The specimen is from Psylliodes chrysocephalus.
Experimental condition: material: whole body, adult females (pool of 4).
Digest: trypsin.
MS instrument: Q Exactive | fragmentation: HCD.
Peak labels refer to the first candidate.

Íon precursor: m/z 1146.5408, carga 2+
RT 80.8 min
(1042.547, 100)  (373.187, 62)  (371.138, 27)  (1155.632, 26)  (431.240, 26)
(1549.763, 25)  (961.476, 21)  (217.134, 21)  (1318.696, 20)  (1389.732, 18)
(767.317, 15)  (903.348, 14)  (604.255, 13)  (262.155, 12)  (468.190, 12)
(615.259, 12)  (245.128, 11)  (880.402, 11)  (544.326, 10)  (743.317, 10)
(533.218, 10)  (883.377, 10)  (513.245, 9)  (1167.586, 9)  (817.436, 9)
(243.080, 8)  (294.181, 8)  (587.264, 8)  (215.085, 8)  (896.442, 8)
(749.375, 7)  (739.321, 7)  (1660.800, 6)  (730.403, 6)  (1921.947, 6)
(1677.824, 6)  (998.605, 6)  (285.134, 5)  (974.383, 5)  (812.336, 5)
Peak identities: a2 215.085, PF-CO internal 217.134, b2 243.080, PF internal 245.128, HF internal 285.134, y2 294.181, b3 371.138, QPF internal 373.187, y3 431.240, b4 468.190, PFQC[+57.0215] internal 533.218, y4 544.326, a5 587.264, PFQC[+57.0215]A internal 604.255, b5 615.259, y5 730.403, b6 743.317, PQSWIH internal 749.375, PFQC[+57.0215]AY internal 767.317, y6 817.436, b7 903.348, y15++ 961.476, b8 974.383, y8 1042.547, y9 1155.632, y10 1318.696, y11 1389.732, y12 1549.763, y13-NH3 1660.800, y13 1677.824, y15 1921.947
Best candidate: C[+39.9949]VQPFQC[+57.0215]AYLPQSWIHFK, moderate